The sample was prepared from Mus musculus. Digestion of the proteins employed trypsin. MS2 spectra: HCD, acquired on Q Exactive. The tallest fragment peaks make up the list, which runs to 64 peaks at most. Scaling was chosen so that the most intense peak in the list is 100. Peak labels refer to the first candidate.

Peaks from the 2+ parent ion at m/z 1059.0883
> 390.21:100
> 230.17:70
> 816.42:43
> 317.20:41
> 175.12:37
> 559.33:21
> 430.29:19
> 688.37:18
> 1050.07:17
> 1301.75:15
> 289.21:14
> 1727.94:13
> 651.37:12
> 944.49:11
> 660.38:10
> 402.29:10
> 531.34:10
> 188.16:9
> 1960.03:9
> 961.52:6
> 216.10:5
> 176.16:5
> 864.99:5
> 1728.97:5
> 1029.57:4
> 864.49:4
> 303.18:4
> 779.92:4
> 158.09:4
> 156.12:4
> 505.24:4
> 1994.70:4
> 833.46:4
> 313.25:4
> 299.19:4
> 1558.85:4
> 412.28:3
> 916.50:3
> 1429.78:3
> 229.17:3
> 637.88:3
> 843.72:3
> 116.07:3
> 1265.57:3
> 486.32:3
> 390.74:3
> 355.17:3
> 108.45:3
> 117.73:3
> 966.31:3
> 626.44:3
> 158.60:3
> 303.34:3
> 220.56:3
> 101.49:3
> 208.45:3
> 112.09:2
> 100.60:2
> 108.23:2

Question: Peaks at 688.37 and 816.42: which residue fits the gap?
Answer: The spacing comes out at 128.05. That corresponds to glutamine (Q), residue mass 128.06.

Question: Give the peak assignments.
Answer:
m/z 112.09: R-NH3 immonium
m/z 158.09: y1-NH3
m/z 175.12: y1
m/z 216.10: internal-SQ
m/z 230.17: whole tag
m/z 289.21: a1
m/z 303.18: y2
m/z 317.20: b1
m/z 390.21: y3
m/z 402.29: a2
m/z 412.28: b2-H2O
m/z 430.29: b2
m/z 486.32: internal-QK[TMT6plex]
m/z 505.24: y4
m/z 531.34: a3
m/z 559.33: b3
m/z 651.37: b7++
m/z 660.38: a4
m/z 688.37: b4
m/z 779.92: y11++
m/z 816.42: b5
m/z 864.49: b11++
m/z 864.99: b11++ isotope
m/z 916.50: a6
m/z 944.49: b6
m/z 1050.07: p-H2O++
m/z 1301.75: b7
m/z 1558.85: y11

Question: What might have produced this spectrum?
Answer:
1) [TMT6plex]-SIEEQQK[TMT6plex]PLTDSQR	0.99